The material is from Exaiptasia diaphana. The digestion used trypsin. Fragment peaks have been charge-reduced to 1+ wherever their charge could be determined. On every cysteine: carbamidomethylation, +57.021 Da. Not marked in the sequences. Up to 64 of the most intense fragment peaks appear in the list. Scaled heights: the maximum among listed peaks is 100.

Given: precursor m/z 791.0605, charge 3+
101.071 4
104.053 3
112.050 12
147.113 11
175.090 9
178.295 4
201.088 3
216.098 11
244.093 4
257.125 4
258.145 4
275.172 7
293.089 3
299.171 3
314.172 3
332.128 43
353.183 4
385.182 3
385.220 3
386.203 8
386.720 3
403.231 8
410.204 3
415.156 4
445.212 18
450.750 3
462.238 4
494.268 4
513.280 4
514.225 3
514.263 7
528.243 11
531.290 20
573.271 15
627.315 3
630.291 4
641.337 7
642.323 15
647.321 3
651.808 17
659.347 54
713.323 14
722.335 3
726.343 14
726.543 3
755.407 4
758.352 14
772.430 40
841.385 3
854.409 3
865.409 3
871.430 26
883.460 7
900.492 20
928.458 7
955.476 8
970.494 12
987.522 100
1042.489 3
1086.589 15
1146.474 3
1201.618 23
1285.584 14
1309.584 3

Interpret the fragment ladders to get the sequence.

Precursor m/z = 791.0605, charge = 3+, neutral mass = 2370.160 Da.

Starting from water plus a proton (19.018), the y series reads from the C-terminus:
y1 147.113: +128.095 = K
y2 275.172: +128.059 = Q
y3 403.231: +128.059 = Q
y4 531.290: +128.059 = Q
y5 659.347: +128.057 = Q
y6 772.430: +113.083 = L/I
y7 900.492: +128.062 = Q
y8 987.522: +87.030 = S
y9 1086.589: +99.067 = V
y10 1201.618: +115.029 = D
What remains between the final y ion and the whole peptide (MH+)? 1169.55 = an unassigned stretch

The b ions, taken from the N-terminus, build up from a proton (1.007):
b ion 332.128: +331.121 = an unassigned stretch
b ion 445.212: +113.084 = L/I
b ion 573.271: +128.059 = Q
b ion 630.291: +57.020 = G
b ion 758.352: +128.061 = Q
b ion 871.430: +113.078 = L/I
b ion 928.458: +57.028 = G
b ion 1042.489: +114.031 = N
b ion 1285.584: +243.095 = maybe D + Q, or E + N, or G + W; order not shown

The complement of y 1201.618 lies 128.07 from b 1042.489: Q

That gives <gap 331.121>LQGQLGNQDVSQLQQQQK; these steps do not settle the rest. L is written for L/I.

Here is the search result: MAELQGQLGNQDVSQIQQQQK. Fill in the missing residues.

331.121 Da is MAE, whose residues add up to 331.120.
Total: 2370.160 Da calculated, 2370.160 Da from the precursor.

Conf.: confident, 99%
Labelled peaks:
- immonium Q, 101.071
- immonium M, 104.053
- y1, 147.113
- a2, 175.090
- int AE, 201.088
- int SQ, 216.098
- int QD, 244.093
- int QQ, 257.125
- y2-NH3, 258.145
- y2, 275.172
- int LQG, 299.171
- int AEL, 314.172
- b3, 332.128
- int QQQ, 385.182
- y3-H2O, 385.220
- y3-NH3, 386.203
- y6++, 386.720
- y3, 403.231
- int GNQD, 415.156
- b4, 445.212
- y7++, 450.750
- y8++, 494.268
- y4-H2O, 513.280
- y4-NH3, 514.263
- y4, 531.290
- b5, 573.271
- b6, 630.291
- y5-NH3, 642.323
- y5, 659.347
- y6-NH3, 755.407
- b7, 758.352
- y6, 772.430
- b8-NH3, 854.409
- b8, 871.430
- y7-NH3, 883.460
- y7, 900.492
- b9, 928.458
- y17-NH3++, 955.476
- y8-NH3, 970.494
- y8, 987.522
- b10, 1042.489
- y9, 1086.589
- y10, 1201.618
- b12, 1285.584